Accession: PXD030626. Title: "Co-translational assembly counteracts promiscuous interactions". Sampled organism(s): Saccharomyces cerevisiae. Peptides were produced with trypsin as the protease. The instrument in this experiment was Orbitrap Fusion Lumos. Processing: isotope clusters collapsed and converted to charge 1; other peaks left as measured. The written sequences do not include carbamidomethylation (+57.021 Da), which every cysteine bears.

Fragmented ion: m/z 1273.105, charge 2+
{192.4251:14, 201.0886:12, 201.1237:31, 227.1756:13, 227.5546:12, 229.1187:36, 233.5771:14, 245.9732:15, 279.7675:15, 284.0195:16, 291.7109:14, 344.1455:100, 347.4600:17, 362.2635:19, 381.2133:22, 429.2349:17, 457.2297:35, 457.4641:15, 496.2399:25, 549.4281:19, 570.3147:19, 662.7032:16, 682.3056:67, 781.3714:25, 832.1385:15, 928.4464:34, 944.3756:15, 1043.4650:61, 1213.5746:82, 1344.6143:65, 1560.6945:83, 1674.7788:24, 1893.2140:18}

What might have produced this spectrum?
DLDLLSSQLSEMGLDFVGEDAYK
Confidence: 0.99

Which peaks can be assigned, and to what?
201.12 a2, 227.18 int(LL), 229.12 b2, 344.15 b3, 381.21 y3, 429.23 a4, 457.23 b4, 496.24 y4, 570.31 b5, 682.31 y6, 781.37 y7, 928.45 y8, 1043.47 y9, 1213.57 y11, 1344.61 y12, 1560.69 y14

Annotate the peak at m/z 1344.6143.
The signal at m/z 1344.6143 is annotated y12: the last 12 residues (MGLDFVGEDAYK), charge 1+.

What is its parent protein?
Transcriptional regulatory protein SIN3 (SIN3, P22579), residues 1183 to 1205.

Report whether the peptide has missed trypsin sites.
No site was missed.

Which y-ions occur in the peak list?
y3, y4, y6, y7, y8, y9, y11, y12 and y14.